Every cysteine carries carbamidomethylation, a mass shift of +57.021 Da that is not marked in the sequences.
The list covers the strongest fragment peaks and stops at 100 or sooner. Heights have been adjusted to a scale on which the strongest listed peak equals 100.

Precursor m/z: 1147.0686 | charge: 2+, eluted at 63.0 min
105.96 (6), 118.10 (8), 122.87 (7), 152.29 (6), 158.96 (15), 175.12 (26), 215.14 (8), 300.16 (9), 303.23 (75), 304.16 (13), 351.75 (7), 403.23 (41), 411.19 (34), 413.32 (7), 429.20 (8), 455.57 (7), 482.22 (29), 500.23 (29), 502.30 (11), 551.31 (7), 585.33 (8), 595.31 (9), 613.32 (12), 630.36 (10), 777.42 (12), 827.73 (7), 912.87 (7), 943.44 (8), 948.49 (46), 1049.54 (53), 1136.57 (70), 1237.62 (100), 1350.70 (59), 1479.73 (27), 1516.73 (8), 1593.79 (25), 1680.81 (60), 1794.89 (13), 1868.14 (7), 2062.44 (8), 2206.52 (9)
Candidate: ELADALSNELTSTGNFQVVER (99%)
Mods: none
Elemental formula: C97H157N27O37
Theoretical neutral mass: 2292.1234 Da
Precursor mass error: -0.3 ppm
Bond coverage: 16 of 20
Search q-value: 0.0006
Protein: Sll1835 protein (sll1835, P73111)
Protein positions: 65-85
Measured neutral mass: 2292.123 Da
Residues whose order the peaks leave open: E1-D4, G14-N15
Interpreted peaks:
175.12  y1
215.14  a2
300.16  int LAD
304.16  y2
403.23  y3
411.19  b4-H2O
429.20  b4
482.22  b5-H2O
500.23  b5
502.30  y4
585.33  a6
595.31  b6-H2O
613.32  b6
630.36  y5
777.42  y6
943.44  b9
948.49  y8
1049.54  y9
1136.57  y10
1237.62  y11
1350.70  y12
1479.73  y13
1516.73  b15
1593.79  y14
1680.81  y15

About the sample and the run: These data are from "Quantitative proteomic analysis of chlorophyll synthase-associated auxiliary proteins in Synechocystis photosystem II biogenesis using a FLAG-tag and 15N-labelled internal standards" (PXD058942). Sample origin: Synechocystis sp. PCC 6803. The sample: strain: FLAG-ChlG/ΔchlG/ΔhliC; genotype: FLAG-tagged ChlG, chlG deletion, hliC knockout; material: thylakoid membranes; treatment: high light (300 µmol photons m-2 s-1); time: 2 h high light; medium: BG11; extract: anti-FLAG pulldown of FLAG-ChlG complexes. Peptides were produced with trypsin as the protease. Data acquired on Q Exactive HF.